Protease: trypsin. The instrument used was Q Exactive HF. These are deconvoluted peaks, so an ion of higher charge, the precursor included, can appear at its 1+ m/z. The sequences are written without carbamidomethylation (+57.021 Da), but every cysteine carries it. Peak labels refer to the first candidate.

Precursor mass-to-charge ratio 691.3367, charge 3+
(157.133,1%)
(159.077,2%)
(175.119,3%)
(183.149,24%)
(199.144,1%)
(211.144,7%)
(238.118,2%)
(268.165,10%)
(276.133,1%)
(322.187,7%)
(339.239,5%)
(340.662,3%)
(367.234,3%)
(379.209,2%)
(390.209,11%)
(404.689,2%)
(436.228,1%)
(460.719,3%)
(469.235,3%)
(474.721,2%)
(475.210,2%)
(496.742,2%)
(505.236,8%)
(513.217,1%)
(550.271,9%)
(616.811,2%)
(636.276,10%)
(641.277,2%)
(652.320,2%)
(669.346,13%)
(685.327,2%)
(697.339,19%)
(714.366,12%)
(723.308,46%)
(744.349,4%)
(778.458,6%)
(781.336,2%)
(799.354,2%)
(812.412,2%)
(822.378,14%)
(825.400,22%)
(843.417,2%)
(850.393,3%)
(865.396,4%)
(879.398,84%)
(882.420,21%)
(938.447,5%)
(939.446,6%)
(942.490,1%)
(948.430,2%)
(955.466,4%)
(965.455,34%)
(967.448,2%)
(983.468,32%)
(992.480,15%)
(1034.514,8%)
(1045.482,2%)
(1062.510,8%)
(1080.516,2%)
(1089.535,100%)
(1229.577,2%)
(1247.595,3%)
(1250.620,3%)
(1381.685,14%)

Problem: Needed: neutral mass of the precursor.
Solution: The value is 2070.988 Da, the product of (m/z − 1.00728) and 3.

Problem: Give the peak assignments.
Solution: y1 at 175.12; y3 at 390.21; y4 at 505.24; y5 at 636.28; y6 at 723.31; y7 at 822.38; y8 at 879.40; y9 at 992.48; y9²⁺ at 496.74; y10 at 1089.54; y12 at 1247.60; b3 at 322.19; b4 at 379.21; b5 at 436.23; b6 at 550.27; b7 at 697.34; b8 at 825.40; b9 at 882.42; b10 at 983.47; b11 at 1080.52; b13 at 1250.62; b7-NH3²⁺ at 340.66; b8-NH3²⁺ at 404.69; b9-NH3 at 865.40; b10-H2O at 965.46; b11-H2O at 1062.51; b13-H2O²⁺ at 616.81; a2 at 157.13; a7 at 669.35; a10 at 955.47; precursor-H2O³⁺ at 685.33; internal GT at 159.08; internal PI-CO at 183.15; internal PI at 211.14; internal PIG at 268.17; internal FQ at 276.13; internal PIGV at 367.23

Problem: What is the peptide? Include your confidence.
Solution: AIHGGNFQGTPIGVSMDNTR
Confidence: 99%
Competing matches: none found

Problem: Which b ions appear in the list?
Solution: b3, b4, b5, b6, b7, b8, b9, b10, b11 and b13.

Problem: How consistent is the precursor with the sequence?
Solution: Theory gives m/z 691.3375; the error is then -1.1 ppm.